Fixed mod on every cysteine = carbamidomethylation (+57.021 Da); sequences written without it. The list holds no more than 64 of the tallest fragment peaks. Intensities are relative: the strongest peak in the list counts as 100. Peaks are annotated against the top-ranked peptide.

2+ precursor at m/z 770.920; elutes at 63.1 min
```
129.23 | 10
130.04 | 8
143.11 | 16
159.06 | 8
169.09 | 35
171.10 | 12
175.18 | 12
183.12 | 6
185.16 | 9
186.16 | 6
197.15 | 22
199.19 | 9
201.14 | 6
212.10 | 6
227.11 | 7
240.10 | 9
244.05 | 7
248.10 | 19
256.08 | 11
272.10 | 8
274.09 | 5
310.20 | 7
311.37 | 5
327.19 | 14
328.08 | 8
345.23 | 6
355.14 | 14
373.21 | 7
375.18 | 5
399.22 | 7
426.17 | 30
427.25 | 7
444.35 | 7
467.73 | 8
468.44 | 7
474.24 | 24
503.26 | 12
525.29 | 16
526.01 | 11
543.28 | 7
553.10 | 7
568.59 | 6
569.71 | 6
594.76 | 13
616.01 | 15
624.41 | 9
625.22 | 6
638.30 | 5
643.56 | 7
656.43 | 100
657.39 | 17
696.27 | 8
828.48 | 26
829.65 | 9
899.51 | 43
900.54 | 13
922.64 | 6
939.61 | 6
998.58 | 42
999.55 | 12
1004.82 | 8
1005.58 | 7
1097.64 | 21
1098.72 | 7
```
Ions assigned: 175.18 (y1); 375.18 (y3); 656.43 (y6); 828.48 (y8); 899.51 (y9); 998.58 (y10); 1097.64 (y11); 171.10 (b2); 444.35 (b5); 543.28 (b6); 426.17 (b5-H2O); 525.29 (b6-H2O); 624.41 (b7-H2O); 143.11 (a2); 427.25 (b5-H2O isotope); 657.39 (y6 isotope); 829.65 (y8 isotope); 900.54 (y9 isotope); 999.55 (y10 isotope); 1098.72 (y11 isotope)
Proposed peptide: AVDGTVVAGDPALLSR (confident, 99%)
Modified residues: none
Formula: C66H113N19O23
Theoretical neutral mass: 1539.8257 Da
Matched intensity: 49%
Cleavages seen: 8 of 15
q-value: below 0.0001
Protein: Phosphate acetyltransferase (pta, I7FWZ7)
Species: Mycolicibacterium smegmatis
Observed mass: 1539.825 Da

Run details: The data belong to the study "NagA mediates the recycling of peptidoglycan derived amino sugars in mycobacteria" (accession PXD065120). Taxonomy: Mycolicibacterium smegmatis. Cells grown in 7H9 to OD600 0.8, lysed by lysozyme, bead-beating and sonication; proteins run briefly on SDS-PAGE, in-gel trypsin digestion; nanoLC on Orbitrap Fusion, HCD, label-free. Sample conditions: material: whole cells; medium: Middlebrook 7H9; time: mid-exponential phase (OD600 0.8); genotype: wild type. Protein digestion was performed with trypsin. Recorded on Orbitrap Fusion. Fragment tolerance: 0.5 m/z.